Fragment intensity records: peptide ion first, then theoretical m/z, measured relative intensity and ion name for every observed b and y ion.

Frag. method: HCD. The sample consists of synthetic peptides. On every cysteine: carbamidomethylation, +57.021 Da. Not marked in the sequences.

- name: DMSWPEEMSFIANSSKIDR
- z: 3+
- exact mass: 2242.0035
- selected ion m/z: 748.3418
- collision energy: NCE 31
      M/Z  Relative     label
=============================
  175.119       190      y(1)
  247.075       210      b(2)
  290.146        40      y(2)
  334.107       210      b(3)
  403.230        50      y(3)
  531.325        20      y(4)
  618.357        40      y(5)
  619.330        60  y(11)^2+
  705.389        80      y(6)
  813.893        80  y(14)^2+
  819.432       140      y(7)
  862.420       999  y(15)^2+
  890.469       320      y(8)
  955.459        70  y(16)^2+
  998.975        50  y(17)^2+
 1003.553       180      y(9)
 1150.621       100     y(10)
 1237.654       140     y(11)
 1368.694        40     y(12)
 1497.737        20     y(13)

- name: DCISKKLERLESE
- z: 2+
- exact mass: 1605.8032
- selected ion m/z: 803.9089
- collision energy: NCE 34
      M/Z  Relative     label
=============================
  148.060        60      y(1)
  235.092        70      y(2)
  276.065       999      b(2)
  389.149       130      b(3)
  476.181       100      b(4)
  502.275        30   y(8)^2+
  565.803        60   b(9)^2+
  566.322        80   y(9)^2+
  604.276        10      b(5)
  609.838       160  y(10)^2+
  622.345        30  b(10)^2+
  633.320       170      y(5)
  666.380        90  y(11)^2+
  686.866       130  b(11)^2+
  730.382        50  b(12)^2+
  732.371        50      b(6)
  746.395       230  y(12)^2+
  762.363       190      y(6)
  845.455        40      b(7)
  875.447       529      y(7)
  974.498        30      b(8)
 1003.542       609      y(8)
 1130.599        10      b(9)
 1131.637       210      y(9)
 1218.669       440     y(10)
 1331.753        70     y(11)

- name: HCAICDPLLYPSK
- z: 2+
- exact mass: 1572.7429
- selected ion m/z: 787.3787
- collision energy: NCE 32
      M/Z  Relative     label
=============================
  147.113       210      y(1)
  234.145       220      y(2)
  298.097       500      b(2)
  331.198       999      y(3)
  369.134       160      b(3)
  379.141        20   b(6)^2+
  427.668       190   b(7)^2+
  482.218       150      b(4)
  484.210        20   b(8)^2+
  494.261       390      y(4)
  540.752        10   b(9)^2+
  607.345        70      y(5)
  642.249        80      b(5)
  757.276       430      b(6)
  817.482       280      y(7)
  854.328        40      b(7)
  932.509        20      y(8)
  967.412       250      b(8)
 1080.496       230      b(9)
 1092.539        60      y(9)
 1205.623        40     y(10)
 1243.560       170     b(10)
 1276.661        90     y(11)
 1436.691        60     y(12)

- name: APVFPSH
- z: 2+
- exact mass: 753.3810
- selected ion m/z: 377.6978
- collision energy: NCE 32
      M/Z  Relative     label
=============================
  156.077       829      y(1)
  169.097       330      b(2)
  243.109       310      y(2)
  244.119        40   y(4)^2+
  268.166        50      b(3)
  340.162       999      y(3)
  342.179       230   y(6)^2+
  487.230       629      y(4)
  586.298       140      y(5)

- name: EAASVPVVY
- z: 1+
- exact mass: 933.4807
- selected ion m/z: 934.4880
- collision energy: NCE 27
      M/Z  Relative     label
=============================
  201.087        30      b(2)
  272.124        50      b(3)
  281.150       250      y(2)
  359.156        70      b(4)
  380.218        10      y(3)
  458.225        90      b(5)
  477.271       999      y(4)
  555.277        20      b(6)
  576.339        30      y(5)
  654.346        30      b(7)

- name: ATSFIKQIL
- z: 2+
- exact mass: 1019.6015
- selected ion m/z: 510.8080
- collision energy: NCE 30
      M/Z  Relative     label
=============================
  132.102       659      y(1)
  173.092       519      b(2)
  245.186       160      y(2)
  260.124        30      b(3)
  373.245        60      y(3)
  381.250        20   y(6)^2+
  388.719        90   b(7)^2+
  407.193        80      b(4)
  501.340       430      y(4)
  520.277       160      b(5)
  614.424       440      y(5)
  648.372       150      b(6)
  761.492       190      y(6)
  776.430       999      b(7)
  848.524       500      y(7)
  889.514       400      b(8)
  949.572        30      y(8)

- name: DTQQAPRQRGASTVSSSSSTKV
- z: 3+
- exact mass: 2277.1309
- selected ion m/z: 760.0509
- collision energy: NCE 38
      M/Z  Relative     label
=============================
  217.082       137      b(2)
  246.181       999      y(2)
  345.140       137      b(3)
  347.229       137      y(3)
  434.261        59      y(4)
  473.199       274      b(4)
  541.279        98   b(9)^2+
  544.236       215      b(5)
  699.348       509  b(13)^2+
  748.882       353  b(14)^2+
  792.398       411  b(15)^2+
  797.390        78      b(7)
  819.432        78  y(16)^2+
  835.914       313  b(16)^2+
  879.430       431  b(17)^2+
  922.946       666  b(18)^2+
  966.462       529  b(19)^2+
 1016.986       392  b(20)^2+
 1081.033        98  b(21)^2+
 1081.550       118      b(9)

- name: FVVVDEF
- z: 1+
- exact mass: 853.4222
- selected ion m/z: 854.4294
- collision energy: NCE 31
      M/Z  Relative     label
=============================
  166.086        30      y(1)
  247.144       999      b(2)
  295.129        40      y(2)
  346.213       629      b(3)
  410.156        50      y(3)
  445.281        40      b(4)
  509.224        30      y(4)
  560.308        30      b(5)
  608.293        10      y(5)

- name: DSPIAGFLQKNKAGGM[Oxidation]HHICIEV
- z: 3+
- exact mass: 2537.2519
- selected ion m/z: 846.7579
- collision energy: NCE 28
      M/Z  Relative     label
=============================
  118.086        91      y(1)
  203.066       182      b(2)
  247.129        91      y(2)
  300.119       272      b(3)
  413.203       484      b(4)
  484.240       333      b(5)
  520.244       182      y(4)
  541.262        91      b(6)
  685.875       121  b(13)^2+
  770.387       182      y(6)
  805.401       182  y(14)^2+
  869.430       151  y(15)^2+
  884.944       121  b(17)^2+
  907.445        91      y(7)
  925.972       242  y(16)^2+
  953.473       151  b(18)^2+
  999.506       182  y(17)^2+
 1010.015       151  b(19)^2+
 1028.017       908  y(18)^2+
 1063.535       999  y(19)^2+
 1090.030       121  b(20)^2+
 1120.077       303  y(20)^2+
 1146.572       151  b(21)^2+
 1168.604       303  y(21)^2+
 1239.561        91     y(11)

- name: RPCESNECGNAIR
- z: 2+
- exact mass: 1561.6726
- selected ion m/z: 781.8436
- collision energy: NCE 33
      M/Z  Relative     label
=============================
  175.119       999      y(1)
  254.161       111      b(2)
  359.240       166      y(3)
  543.234       278      b(4)
  602.727       111  b(10)^2+
  638.246       444  b(11)^2+
  690.335       444      y(6)
  703.793       444  y(12)^2+
  873.352       444      b(7)
  933.421       111      y(8)
 1020.453       333      y(9)
 1033.383       111      b(8)
 1204.447       166     b(10)
 1275.484       278     b(11)
 1309.526       111     y(11)
 1388.568       444     b(12)
 1406.579       833     y(12)

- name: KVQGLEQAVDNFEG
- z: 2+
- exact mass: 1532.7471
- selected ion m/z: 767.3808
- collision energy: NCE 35
      M/Z  Relative     label
=============================
  205.082       146      y(2)
  228.171       146      b(2)
  352.150       200      y(3)
  356.229       346      b(3)
  392.222       200   b(7)^2+
  413.251        67      b(4)
  427.740       293   b(8)^2+
  466.193        27      y(4)
  477.274        40   b(9)^2+
  526.335       506      b(5)
  534.788        27  b(10)^2+
  655.377       466      b(6)
  665.344       320  b(12)^2+
  783.436       519      b(7)
  854.473       999      b(8)
  953.541       466      b(9)
 1068.568       400     b(10)
 1182.611       400     b(11)
 1329.680        27     b(12)